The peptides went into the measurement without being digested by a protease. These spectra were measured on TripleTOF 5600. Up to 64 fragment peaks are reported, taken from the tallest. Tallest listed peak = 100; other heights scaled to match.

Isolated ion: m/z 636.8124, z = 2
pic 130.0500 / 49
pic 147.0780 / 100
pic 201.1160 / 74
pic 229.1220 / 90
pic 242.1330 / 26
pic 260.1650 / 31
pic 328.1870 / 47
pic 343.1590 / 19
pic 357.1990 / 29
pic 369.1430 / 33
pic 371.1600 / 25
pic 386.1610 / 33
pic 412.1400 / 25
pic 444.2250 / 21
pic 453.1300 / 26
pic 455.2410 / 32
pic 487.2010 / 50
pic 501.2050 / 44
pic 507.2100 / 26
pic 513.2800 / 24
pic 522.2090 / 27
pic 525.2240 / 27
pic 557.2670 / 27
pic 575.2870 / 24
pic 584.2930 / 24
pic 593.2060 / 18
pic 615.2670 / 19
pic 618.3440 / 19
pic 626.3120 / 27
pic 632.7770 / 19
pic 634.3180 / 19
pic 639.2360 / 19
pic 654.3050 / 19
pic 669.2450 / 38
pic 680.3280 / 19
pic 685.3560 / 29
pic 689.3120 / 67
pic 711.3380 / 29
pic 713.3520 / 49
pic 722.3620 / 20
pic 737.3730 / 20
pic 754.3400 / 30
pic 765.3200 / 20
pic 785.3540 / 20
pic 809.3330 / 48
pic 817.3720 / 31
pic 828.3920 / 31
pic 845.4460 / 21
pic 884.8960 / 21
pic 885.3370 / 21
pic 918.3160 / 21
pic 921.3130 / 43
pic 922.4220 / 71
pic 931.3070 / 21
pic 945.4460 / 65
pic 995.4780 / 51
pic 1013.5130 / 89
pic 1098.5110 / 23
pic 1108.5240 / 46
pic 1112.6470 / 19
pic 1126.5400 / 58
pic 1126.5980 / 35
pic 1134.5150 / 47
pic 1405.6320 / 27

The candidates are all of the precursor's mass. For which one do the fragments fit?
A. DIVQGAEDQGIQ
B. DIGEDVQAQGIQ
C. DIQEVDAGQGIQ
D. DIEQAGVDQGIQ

A

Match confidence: 0.99
Peak assignments: y1 at 147.0780 | b2 at 229.1220 | a2 at 201.1160 | y6 at 689.3120 | y9 at 945.4460 | b11 at 1126.5400 | b10-H2O at 995.4780 | y1-NH3 at 130.0500 | b7 at 713.3520 | b3 at 328.1870 | b11-H2O at 1108.5240 | b8 at 828.3920 | y8 at 817.3720 | y2 at 260.1650 | a7 at 685.3560 | b6 at 584.2930 | b5 at 513.2800